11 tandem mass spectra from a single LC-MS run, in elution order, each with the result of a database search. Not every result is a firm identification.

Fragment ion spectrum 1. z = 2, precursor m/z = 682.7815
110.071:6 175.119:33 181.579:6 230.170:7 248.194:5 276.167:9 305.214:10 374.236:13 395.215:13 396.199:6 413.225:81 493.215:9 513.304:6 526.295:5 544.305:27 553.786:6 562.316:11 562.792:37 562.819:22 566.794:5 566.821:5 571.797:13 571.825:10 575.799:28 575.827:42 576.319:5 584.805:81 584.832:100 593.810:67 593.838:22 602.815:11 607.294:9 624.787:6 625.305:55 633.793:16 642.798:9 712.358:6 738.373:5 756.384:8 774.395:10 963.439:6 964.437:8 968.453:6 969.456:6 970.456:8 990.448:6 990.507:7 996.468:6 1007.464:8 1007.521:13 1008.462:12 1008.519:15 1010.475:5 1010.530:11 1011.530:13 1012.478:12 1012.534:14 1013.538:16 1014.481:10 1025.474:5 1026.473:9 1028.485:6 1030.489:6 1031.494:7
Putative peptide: (tmtpro)-S(ph)TS(ph)PDHTR (90%)
Mods: a TMTpro tag on the N-terminus, phosphorylation on S1 and phosphorylation on S3
Chemical formula: C43[13C]7H84N14[15N]2O24P2
Backbone bonds with an ion: 4 of 7
Taxon: Homo sapiens
Annotated peaks: 110.071 is imm. H, 175.119 is y1, 276.167 is y2, 305.214 is intact tag, 395.215 is y3-H2O, 396.199 is y3-NH3, 413.225 is y3, 607.294 is y5-H2O, 625.305 is y5, 633.793 is precursor-H3PO4++

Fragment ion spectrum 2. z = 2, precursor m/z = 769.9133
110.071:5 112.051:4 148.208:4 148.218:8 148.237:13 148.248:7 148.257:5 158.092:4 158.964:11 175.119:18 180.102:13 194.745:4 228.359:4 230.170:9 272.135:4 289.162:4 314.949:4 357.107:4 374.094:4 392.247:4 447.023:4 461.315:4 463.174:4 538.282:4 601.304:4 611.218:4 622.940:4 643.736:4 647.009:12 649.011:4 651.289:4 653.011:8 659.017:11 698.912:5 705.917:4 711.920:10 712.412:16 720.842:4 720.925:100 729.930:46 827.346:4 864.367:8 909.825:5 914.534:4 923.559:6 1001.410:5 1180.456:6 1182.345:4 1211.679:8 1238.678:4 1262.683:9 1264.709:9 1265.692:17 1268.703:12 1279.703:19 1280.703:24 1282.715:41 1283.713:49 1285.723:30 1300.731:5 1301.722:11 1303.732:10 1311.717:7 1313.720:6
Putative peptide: (tmtpro)-SGS(ph)TTK(tmtpro)NR (90%) / (tmtpro)-S(ph)GSTTK(tmtpro)NR (5%)
Same sequence; the site is what is uncertain.
Mods: a TMTpro tag on the N-terminus, phosphorylation on S3 and a TMTpro tag on K6
Chemical formula: C48[13C]14H110N15[15N]4O23P
Backbone bonds with an ion: 4 of 7
Taxon: Homo sapiens
Annotated peaks, taking the likeliest candidate: 158.092 is y1-NH3, 175.119 is y1, 272.135 is y2-NH3, 289.162 is y2, 392.247 is b1, 720.925 is precursor-H3PO4++, 923.559 is y5

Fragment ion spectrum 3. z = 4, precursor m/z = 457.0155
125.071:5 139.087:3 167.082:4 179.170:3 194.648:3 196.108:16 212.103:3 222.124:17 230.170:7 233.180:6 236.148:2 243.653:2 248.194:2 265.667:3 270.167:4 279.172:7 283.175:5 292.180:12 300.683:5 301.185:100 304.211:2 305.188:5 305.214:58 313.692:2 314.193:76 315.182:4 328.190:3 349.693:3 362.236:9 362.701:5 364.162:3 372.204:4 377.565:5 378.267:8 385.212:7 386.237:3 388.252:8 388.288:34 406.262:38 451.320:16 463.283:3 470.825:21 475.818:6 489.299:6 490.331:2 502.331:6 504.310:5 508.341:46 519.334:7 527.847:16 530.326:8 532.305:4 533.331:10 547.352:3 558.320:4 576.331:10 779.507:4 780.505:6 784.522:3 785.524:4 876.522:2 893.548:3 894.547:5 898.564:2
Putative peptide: (tmtpro)-TTS(ph)PNK(tmtpro)GK(tmtpro) (85%) / (tmtpro)-TT(ph)SPNK(tmtpro)GK(tmtpro) (10%)
Same sequence; the site is what is uncertain.
Mods: a TMTpro tag on the N-terminus, phosphorylation on S3, a TMTpro tag on K6 and a TMTpro tag on K8
Chemical formula: C58[13C]21H137N14[15N]6O25P
Backbone bonds with an ion: 5 of 7
Taxon: Homo sapiens
Annotated peaks, taking the likeliest candidate: 305.214 is intact tag, 378.267 is a1, 406.262 is b1, 451.320 is y1, 470.825 is y3++, 489.299 is b2-H2O, 490.331 is y2-H2O, 508.341 is y2, 519.334 is y4-NH3++, 527.847 is y4++, 576.331 is b3-H3PO4

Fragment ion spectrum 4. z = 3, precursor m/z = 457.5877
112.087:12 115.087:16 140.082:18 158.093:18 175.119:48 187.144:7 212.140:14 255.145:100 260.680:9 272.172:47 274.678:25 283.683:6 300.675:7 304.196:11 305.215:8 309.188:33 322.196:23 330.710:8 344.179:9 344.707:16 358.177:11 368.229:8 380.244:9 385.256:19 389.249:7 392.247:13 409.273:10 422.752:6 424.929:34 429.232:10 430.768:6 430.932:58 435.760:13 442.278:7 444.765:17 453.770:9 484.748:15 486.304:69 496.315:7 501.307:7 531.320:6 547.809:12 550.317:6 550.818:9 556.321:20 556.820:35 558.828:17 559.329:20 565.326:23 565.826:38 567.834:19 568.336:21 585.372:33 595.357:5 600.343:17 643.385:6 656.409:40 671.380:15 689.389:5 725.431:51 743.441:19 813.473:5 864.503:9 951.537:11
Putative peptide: (tmtpro)-SRS(ph)AVTLPR (98%)
Mods: a TMTpro tag on the N-terminus and phosphorylation on S3
Chemical formula: C49[13C]7H101N16[15N]2O19P
Backbone bonds with an ion: 8 of 8
Taxon: Homo sapiens
Annotated peaks: 112.087 is imm. R-NH3, 158.093 is y1-NH3, 175.119 is y1, 255.145 is y2-NH3, 272.172 is y2, 274.678 is b2++, 305.215 is intact tag, 309.188 is b3-H3PO4++, 344.707 is b4-H3PO4++, 358.177 is b3++, 368.229 is y3-NH3, 385.256 is y3, 392.247 is b1, 424.929 is precursor-H3PO4+++, 444.765 is b6-H3PO4++, 484.748 is b6-H2O++, 486.304 is y4, 501.307 is b7-H3PO4++, 531.320 is b2-NH3, 585.372 is y5, 656.409 is y6, 725.431 is y7-H3PO4

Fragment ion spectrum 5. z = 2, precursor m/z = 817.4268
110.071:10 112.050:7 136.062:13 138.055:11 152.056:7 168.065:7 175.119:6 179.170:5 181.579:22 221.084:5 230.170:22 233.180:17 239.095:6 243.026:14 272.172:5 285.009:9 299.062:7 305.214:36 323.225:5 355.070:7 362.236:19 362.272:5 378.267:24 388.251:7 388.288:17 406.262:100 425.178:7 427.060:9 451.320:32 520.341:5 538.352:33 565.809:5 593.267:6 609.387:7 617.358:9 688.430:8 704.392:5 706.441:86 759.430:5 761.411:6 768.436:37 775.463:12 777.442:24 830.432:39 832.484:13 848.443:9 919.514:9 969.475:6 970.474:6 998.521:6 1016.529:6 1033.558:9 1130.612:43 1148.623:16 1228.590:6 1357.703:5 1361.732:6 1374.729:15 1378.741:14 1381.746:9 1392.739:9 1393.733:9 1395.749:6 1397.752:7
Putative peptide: (tmtpro)-TPNSGS(ph)PASK(tmtpro) (99%)
Mods: a TMTpro tag on the N-terminus, phosphorylation on S6 and a TMTpro tag on K10
Chemical formula: C54[13C]14H115N14[15N]4O25P
Backbone bonds with an ion: 8 of 9
Taxon: Homo sapiens
Annotated peaks: 305.214 is intact tag, 378.267 is a1, 406.262 is b1, 451.320 is y1, 520.341 is y2-H2O, 538.352 is y2, 565.809 is y9-H3PO4++, 609.387 is y3, 617.358 is b3, 688.430 is y4-H2O, 704.392 is b4, 706.441 is y4, 761.411 is b5, 768.436 is precursor-H3PO4++, 775.463 is y5-H3PO4, 830.432 is b6-H3PO4, 832.484 is y6-H3PO4, 919.514 is y7-H3PO4, 998.521 is b8-H3PO4, 1033.558 is y8-H3PO4, 1130.612 is y9-H3PO4, 1228.590 is y9

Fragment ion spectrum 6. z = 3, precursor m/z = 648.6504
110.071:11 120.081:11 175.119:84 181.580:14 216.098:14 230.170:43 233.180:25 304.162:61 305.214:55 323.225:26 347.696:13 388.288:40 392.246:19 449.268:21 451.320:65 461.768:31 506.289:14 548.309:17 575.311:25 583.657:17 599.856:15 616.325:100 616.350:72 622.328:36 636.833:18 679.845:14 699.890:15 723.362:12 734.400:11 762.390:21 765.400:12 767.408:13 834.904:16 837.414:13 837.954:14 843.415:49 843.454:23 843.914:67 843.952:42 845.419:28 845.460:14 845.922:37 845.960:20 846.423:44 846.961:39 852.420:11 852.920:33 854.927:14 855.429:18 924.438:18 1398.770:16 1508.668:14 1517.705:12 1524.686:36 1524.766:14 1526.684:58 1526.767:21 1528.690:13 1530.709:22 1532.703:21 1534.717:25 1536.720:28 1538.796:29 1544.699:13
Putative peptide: (tmtpro)-SNS(ph)FSDK(tmtpro)GEER (60%) / (tmtpro)-SNSFS(ph)DK(tmtpro)GEER (30%)
Same sequence; the site is what is uncertain.
Taxon: Homo sapiens
Annotated peaks, taking the likeliest candidate: 120.081 is imm. F, 175.119 is y1, 304.162 is y2, 305.214 is intact tag, 392.246 is b1, 461.768 is y5++, 506.289 is b2, 575.311 is b3-H3PO4, 924.438 is b6-H3PO4

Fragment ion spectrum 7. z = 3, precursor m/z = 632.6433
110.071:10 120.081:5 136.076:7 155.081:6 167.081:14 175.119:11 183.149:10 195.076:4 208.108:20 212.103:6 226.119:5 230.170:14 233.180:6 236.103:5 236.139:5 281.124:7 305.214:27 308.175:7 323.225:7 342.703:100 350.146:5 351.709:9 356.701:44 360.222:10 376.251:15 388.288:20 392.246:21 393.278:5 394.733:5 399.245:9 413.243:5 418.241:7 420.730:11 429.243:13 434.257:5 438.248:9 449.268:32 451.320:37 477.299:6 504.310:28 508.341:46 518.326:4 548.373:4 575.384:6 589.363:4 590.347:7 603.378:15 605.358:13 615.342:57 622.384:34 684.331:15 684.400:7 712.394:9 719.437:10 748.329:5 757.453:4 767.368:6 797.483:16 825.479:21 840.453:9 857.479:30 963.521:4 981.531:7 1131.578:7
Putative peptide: (tmtpro)-SGPS(ph)PLSS(ph)PNGK(tmtpro) (95%)
Mods: a TMTpro tag on the N-terminus, phosphorylation on S4, phosphorylation on S8 and a TMTpro tag on K12
Chemical formula: C63[13C]14H130N16[15N]4O30P2
Backbone bonds with an ion: 6 of 11
Taxon: Homo sapiens
Annotated peaks: 305.214 is intact tag, 351.709 is y4-NH3++, 360.222 is y4++, 392.246 is b1, 394.733 is y5-H3PO4++, 438.248 is y6-H3PO4++, 449.268 is b2, 451.320 is y1, 508.341 is y2, 518.326 is a3, 605.358 is y3-NH3, 615.342 is b4-H3PO4, 622.384 is y3, 712.394 is b5-H3PO4, 719.437 is y4, 825.479 is b6-H3PO4

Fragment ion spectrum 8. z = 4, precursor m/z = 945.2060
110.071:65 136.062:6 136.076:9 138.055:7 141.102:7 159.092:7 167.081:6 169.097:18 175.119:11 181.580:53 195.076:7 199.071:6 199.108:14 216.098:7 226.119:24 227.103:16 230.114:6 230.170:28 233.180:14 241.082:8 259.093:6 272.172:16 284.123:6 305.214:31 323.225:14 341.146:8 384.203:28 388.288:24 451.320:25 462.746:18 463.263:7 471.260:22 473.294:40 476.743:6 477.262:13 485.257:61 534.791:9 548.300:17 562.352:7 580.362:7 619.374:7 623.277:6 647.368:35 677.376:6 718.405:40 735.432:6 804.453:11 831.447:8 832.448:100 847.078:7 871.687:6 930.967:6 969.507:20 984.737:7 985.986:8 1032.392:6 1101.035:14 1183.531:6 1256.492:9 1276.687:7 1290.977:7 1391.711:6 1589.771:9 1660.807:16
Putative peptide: (tmtpro)-GDAVANHVPAGWPDQSLAES(ph)DSEDPSGK(tmtpro)PR (90%) / (tmtpro)-GDAVANHVPAGWPDQS(ph)LAESDSEDPSGK(tmtpro)PR (5%)
Same sequence; the site is what is uncertain.
Mods: a TMTpro tag on the N-terminus, phosphorylation on S20 and a TMTpro tag on K28
Chemical formula: C146[13C]14H248N41[15N]4O58P
Backbone bonds with an ion: 12 of 29
Taxon: Homo sapiens
Annotated peaks, taking the likeliest candidate: 110.071 is imm. H, 141.102 is internal-PA-CO, 159.092 is imm. W, 169.097 is internal-PA, 175.119 is y1, 216.098 is internal-QS, 226.119 is internal-PAG, 272.172 is y2, 305.214 is intact tag, 341.146 is internal-PDQ, 473.294 is y6++, 476.743 is b7-NH3++, 477.262 is b2, 485.257 is b7++, 534.791 is b8++, 548.300 is b3, 619.374 is a4, 647.368 is b4, 718.405 is b5, 804.453 is a6, 832.448 is b6, 930.967 is y15-H3PO4++, 969.507 is b7, 1101.035 is y18-H3PO4++, 1276.687 is y9, 1391.711 is y10, 1589.771 is y12-H3PO4, 1660.807 is y13-H3PO4

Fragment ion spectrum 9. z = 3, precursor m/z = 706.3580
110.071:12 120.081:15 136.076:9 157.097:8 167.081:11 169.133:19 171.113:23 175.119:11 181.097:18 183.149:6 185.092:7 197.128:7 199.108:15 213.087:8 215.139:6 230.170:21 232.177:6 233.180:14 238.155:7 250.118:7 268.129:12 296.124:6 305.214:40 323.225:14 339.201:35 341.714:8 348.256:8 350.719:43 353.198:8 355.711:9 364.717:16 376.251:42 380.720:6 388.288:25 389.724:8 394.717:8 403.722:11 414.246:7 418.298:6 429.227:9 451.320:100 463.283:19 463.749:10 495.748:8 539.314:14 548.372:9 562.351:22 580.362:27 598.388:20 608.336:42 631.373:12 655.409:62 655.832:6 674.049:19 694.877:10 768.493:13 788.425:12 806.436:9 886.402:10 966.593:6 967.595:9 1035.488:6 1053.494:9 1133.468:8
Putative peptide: (tmtpro)-AYS(ph)PTC(cam)SPTLGFK(tmtpro) (99%)
Mods: a TMTpro tag on the N-terminus, phosphorylation on S3, carbamidomethylation on C6 and a TMTpro tag on K13
Chemical formula: C80[13C]14H148N17[15N]4O29PS
Backbone bonds with an ion: 7 of 12
Taxon: Homo sapiens
Annotated peaks: 120.081 is imm. F, 136.076 is imm. Y, 305.214 is intact tag, 348.256 is a1, 376.251 is b1, 451.320 is y1, 539.314 is b2, 598.388 is y2, 608.336 is b3-H3PO4, 655.409 is y3, 768.493 is y4, 806.436 is b5-H3PO4, 886.402 is b5-H2O, 966.593 is y6, 1053.494 is b7-H3PO4, 1133.468 is b7-H2O

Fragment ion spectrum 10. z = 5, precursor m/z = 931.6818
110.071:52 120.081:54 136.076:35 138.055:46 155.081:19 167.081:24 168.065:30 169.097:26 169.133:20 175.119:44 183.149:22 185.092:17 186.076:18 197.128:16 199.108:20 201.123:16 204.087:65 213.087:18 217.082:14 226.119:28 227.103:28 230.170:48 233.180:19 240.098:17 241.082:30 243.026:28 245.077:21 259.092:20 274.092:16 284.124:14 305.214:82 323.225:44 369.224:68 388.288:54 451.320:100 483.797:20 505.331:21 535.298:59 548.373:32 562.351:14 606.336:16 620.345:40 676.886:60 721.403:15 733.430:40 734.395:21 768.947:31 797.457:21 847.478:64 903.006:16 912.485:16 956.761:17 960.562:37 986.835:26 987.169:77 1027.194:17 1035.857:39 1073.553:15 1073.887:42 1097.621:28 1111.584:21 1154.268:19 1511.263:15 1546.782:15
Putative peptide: (tmtpro)-GK(tmtpro)GDGSELLAGPGGPPAERTEDEEFLIQHLLQAPS(ph)PPR (90%)
Mods: a TMTpro tag on the N-terminus, a TMTpro tag on K2 and phosphorylation on S35
Chemical formula: C189[13C]14H324N51[15N]4O67P
Backbone bonds with an ion: 12 of 37
Taxon: Homo sapiens
Annotated peaks: 110.071 is imm. H, 120.081 is imm. F, 175.119 is y1, 226.119 is internal-AGP, 305.214 is intact tag, 369.224 is y3, 483.797 is b4++, 535.298 is y5-H3PO4, 606.336 is y6-H3PO4, 620.345 is b7++, 676.886 is b8++, 733.430 is b9++, 734.395 is y7-H3PO4, 768.947 is b10++, 797.457 is b11++, 847.478 is y8-H3PO4, 903.006 is b14++, 960.562 is y9-H3PO4, 986.835 is b24+++, 987.169 is b24+++ M+1, 1035.857 is b25+++, 1073.553 is b26+++, 1073.887 is b26+++ M+1, 1097.621 is y10-H3PO4

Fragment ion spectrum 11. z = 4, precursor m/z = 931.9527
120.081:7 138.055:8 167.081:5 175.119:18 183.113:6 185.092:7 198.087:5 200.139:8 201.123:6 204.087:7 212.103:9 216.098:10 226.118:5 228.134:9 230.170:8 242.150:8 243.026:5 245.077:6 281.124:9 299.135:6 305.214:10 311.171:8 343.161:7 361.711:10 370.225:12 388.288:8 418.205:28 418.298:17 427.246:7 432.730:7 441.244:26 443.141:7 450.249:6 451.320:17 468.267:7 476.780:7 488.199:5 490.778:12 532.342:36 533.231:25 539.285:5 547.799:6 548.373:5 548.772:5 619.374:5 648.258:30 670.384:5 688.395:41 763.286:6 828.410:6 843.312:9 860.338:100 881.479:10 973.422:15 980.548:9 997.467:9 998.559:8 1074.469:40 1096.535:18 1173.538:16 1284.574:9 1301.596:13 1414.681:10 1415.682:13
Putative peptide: (tmtpro)-INSS(ph)PNVNTTASGVEDLNIIQVTIPDDDNER (98%)
Mods: a TMTpro tag on the N-terminus and phosphorylation on S4
Chemical formula: C146[13C]7H252N41[15N]2O62P
Backbone bonds with an ion: 16 of 30
Taxon: Homo sapiens
Annotated peaks: 175.119 is y1, 183.113 is internal-VT-H2O, 198.087 is internal-NT-H2O, 200.139 is internal-LN-CO, 201.123 is internal-VT, 212.103 is internal-PN, 216.098 is internal-NT, 228.134 is internal-LN, 242.150 is internal-IQ, 245.077 is internal-ED, 305.214 is intact tag, 311.171 is internal-PNV, 343.161 is internal-DLN, 418.205 is y3, 418.298 is b1, 443.141 is internal-PDDD, 532.342 is b2, 533.231 is y4, 619.374 is b3, 648.258 is y5, 688.395 is b4-H3PO4, 763.286 is y6, 843.312 is y7-NH3, 860.338 is y7, 973.422 is y8, 997.467 is b6, 998.559 is b7-H3PO4, 1074.469 is y9, 1096.535 is b7, 1173.538 is y10, 1284.574 is y11-NH3, 1301.596 is y11, 1414.681 is y12, 1415.682 is y12 M+1

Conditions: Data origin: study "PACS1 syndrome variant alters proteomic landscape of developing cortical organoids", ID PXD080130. Derived from Homo sapiens. Experimental condition: material: cortical organoids. The digest was prepared with trypsin. Instrument = Orbitrap Fusion Lumos; fragmentation = HCD.